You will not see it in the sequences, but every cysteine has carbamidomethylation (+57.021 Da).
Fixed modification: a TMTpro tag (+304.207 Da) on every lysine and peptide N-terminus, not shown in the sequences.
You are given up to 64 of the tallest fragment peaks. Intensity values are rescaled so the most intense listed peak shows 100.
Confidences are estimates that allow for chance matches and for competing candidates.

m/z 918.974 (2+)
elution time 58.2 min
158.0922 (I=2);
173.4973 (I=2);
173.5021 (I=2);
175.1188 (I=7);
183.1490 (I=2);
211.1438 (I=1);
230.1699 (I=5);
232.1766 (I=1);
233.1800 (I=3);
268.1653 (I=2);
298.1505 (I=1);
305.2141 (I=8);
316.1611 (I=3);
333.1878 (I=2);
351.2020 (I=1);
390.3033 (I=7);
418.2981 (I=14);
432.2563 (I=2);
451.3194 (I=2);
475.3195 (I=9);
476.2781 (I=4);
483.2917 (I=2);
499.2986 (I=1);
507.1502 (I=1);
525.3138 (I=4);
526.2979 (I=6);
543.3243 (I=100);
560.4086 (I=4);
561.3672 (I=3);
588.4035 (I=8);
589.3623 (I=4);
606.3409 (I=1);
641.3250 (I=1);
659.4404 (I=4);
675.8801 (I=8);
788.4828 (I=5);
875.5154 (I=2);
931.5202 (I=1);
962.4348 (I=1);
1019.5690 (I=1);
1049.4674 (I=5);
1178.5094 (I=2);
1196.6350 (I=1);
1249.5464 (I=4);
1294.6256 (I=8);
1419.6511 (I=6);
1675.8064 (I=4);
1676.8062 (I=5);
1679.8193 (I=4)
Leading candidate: LGIAESGSCDPLGTR [99%]
Chemical formula: C70[13C]7H130N20[15N]2O27S
Calculated monoisotopic mass: 1835.9372 Da
Explained intensity: 79%
Bonds covered: 10 of 14
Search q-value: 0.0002
Protein match: Shisa family member 9 (Shisa9, A0A8I6ACW8)
Taxon: Rattus norvegicus
Observed mass: 1835.933 Da
Order not shown by the fragments: G7-S8, C9-D10, P11-L12, G13-T14
Annotation:
158.0922  y1-NH3
175.1188  y1
183.1490  internal PL-CO
211.1438  internal PL
268.1653  internal PLG
305.2141  intact tag
316.1611  y3-NH3
333.1878  y3
390.3033  a1
418.2981  b1
475.3195  b2
525.3138  y5-H2O
526.2979  y5-NH3
543.3243  y5
560.4086  a3
588.4035  b3
641.3250  y6-NH3
659.4404  b4
788.4828  b5
875.5154  b6
962.4348  y9
1019.5690  b8
1049.4674  y10
1178.5094  y11
1249.5464  y12
1294.6256  b10
1419.6511  y14

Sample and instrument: Organism(s): Rattus norvegicus. Recorded for this sample: material: whole brain. For digestion, trypsin was used. Measured on Orbitrap Fusion (HCD).